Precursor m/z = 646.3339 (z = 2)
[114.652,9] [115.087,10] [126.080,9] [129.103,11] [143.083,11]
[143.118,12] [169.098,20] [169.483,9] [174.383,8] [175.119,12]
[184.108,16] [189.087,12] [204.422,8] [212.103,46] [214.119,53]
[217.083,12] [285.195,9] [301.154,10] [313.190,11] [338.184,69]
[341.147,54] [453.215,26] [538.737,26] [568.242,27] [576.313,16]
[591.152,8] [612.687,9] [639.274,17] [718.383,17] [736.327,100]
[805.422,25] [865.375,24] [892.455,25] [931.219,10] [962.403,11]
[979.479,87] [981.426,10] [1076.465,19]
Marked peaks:
y11 979.48
b3 214.12
y10 892.46
y9 805.42
y8 718.38
y6 576.31
y1 175.12
b4 313.19
b2 143.08
a2 115.09
AASA internal 301.15
a4 285.20
Likeliest peptide: AAAVSSSAASAGVSR (prob. 0.99)
Mods: none | Calculated monoisotopic mass: 1290.6528 Da | Precursor error: +0.4 ppm | Backbone bonds with an ion: 8 of 14 | Source protein: Uncharacterized protein YJL133C-A (YJL133C-A, Q3E7A3) | Species: Saccharomyces cerevisiae | Neutral mass: 1290.653 Da | Specificity: one end was not made by the enzyme

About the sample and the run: Material from Saccharomyces cerevisiae was analysed. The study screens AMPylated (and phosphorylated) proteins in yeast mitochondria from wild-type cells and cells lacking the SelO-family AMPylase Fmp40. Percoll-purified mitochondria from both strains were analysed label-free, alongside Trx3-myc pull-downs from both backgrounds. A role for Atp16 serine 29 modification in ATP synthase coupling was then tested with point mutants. Sample details: material: mitochondria; genotype: wild type; method: Orbitrap Exploris 480, DDA positive mode. Proteins were proteolysed with trypsin. Ion dissociation was performed by HCD.